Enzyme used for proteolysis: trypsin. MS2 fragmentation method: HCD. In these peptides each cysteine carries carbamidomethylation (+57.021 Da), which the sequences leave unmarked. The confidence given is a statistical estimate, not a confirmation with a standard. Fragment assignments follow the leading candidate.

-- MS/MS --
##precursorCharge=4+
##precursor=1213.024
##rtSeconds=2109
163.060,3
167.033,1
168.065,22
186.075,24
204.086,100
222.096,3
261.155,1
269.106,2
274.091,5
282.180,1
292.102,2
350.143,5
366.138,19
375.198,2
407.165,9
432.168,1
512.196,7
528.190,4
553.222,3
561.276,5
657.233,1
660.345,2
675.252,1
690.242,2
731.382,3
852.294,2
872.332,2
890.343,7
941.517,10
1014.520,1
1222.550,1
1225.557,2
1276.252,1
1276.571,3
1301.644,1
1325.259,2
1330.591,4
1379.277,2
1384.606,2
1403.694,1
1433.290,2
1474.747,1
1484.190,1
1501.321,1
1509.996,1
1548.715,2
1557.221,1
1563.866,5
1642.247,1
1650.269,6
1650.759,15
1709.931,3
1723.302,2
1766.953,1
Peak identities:
  261.16 y3+
  375.20 y4+
  561.28 y5+
  660.35 y6+
  731.38 y7+
  941.52 y9+
  269.11 b2+
  432.17 b3+
  675.25 b5+
  890.34 b7+
  872.33 b7-H2O+
  168.07 oxonium HexNAc-2H2O
  186.08 oxonium HexNAc-H2O
  204.09 oxonium HexNAc
  366.14 oxonium HexHexNAc
  512.20 oxonium HexHexNAcFuc
  528.19 oxonium Hex2HexNAc
  1548.72 Y0++
  1650.27 Y1++
  282.18 internal-PIA
  1650.76 Y1++ isotope
Peptide call: MHYDQSQPPYYNVTAM[Oxidation]NVPIAVWNGGK, glycosylated (about 1753 Da of glycan, composition uncertain) (0.90)